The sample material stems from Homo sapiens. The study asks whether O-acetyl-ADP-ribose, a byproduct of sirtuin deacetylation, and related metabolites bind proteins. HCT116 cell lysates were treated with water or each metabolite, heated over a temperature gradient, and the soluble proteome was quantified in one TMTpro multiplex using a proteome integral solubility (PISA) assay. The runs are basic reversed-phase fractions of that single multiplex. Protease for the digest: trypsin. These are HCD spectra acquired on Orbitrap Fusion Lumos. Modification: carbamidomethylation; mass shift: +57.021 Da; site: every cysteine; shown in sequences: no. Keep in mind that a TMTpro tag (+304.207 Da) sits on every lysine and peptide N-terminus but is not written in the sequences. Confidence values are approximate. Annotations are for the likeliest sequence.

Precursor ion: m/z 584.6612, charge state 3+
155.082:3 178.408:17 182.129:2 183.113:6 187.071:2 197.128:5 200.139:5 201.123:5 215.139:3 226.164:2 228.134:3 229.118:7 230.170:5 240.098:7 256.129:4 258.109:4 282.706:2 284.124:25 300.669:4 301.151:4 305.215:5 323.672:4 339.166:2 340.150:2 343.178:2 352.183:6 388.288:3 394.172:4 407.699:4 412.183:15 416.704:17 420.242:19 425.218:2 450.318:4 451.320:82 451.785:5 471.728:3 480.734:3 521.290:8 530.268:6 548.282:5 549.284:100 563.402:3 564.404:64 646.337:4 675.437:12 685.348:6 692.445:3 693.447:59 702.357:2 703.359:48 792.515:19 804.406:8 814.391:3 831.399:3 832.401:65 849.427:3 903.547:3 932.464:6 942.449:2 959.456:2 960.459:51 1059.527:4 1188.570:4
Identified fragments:
ion	m/z
y1	451.320
y1++	226.164
y2	564.404
y2++	282.706
y3	693.447
y4	792.515
b1	420.242
b2	549.284
b3	646.337
b4	703.359
b5	832.401
b6	960.459
b7	1059.527
b8	1188.570
y3-H2O	675.437
y5-NH3	903.547
y5-H2O++	451.785
b4-H2O	685.348
b5-H2O	814.391
b6-H2O	942.449
a2	521.290
a5	804.406
a6	932.464
internal PG	155.082
internal GE	187.071
internal QV-CO	200.139
internal VE-CO	201.123
internal QV	228.134
internal VE	229.118
internal EQ-H2O	240.098
internal EQ	258.109
internal EPG	284.124
internal PGEQ	412.183
intact tag	305.215
Proposed sequence: DEPGEQVELK
Chance of being right: 0.99
Modifications: only the fixed ones | Formula: C64[13C]14H128N14[15N]4O26 | Error: +1.1 ppm | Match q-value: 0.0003 | From protein: Hypoxia up-regulated protein 1 (HYOU1, Q9Y4L1) | Protein positions: 614-623 | Taxon: Homo sapiens | Observed mass: 1750.962 Da | Order not fixed by the main ion series: none